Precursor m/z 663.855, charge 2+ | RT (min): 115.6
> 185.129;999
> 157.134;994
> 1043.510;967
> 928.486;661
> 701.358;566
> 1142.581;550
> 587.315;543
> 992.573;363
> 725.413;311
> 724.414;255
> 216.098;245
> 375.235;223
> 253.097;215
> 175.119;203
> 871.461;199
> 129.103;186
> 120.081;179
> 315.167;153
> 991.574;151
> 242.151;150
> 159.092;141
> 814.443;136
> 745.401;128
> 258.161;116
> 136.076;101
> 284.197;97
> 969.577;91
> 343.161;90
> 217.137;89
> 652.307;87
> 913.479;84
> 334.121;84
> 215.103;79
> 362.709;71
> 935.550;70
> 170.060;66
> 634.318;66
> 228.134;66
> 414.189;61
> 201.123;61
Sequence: AIVDGGINPDSLR (very strong)
Modified residues: none; Elemental formula: C56H95N17O20; Calculated mass: 1325.6939 Da; Backbone bonds with an ion: 9 of 12; Protein match: Fatty acid synthase (FASN, P49327); Residues: 89-101; Organism: Homo sapiens; Residues the ladder does not order: A1-I2, P9-D10, S11-L12
Labelled peaks: 157.134 -> a2; 175.119 -> y1; 185.129 -> b2; 201.123 -> int(SL); 215.103 -> int(VD); 228.134 -> int(IN); 284.197 -> b3; 343.161 -> int(DGGI); 375.235 -> y3; 587.315 -> y5; 701.358 -> y6; 814.443 -> y7; 871.461 -> y8; 928.486 -> y9; 1043.510 -> y10; 1142.581 -> y11

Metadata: Material from Homo sapiens was analysed. Sample conditions: method: Q Exactive, LC-MS/MS. Peptide fragmentation: HCD.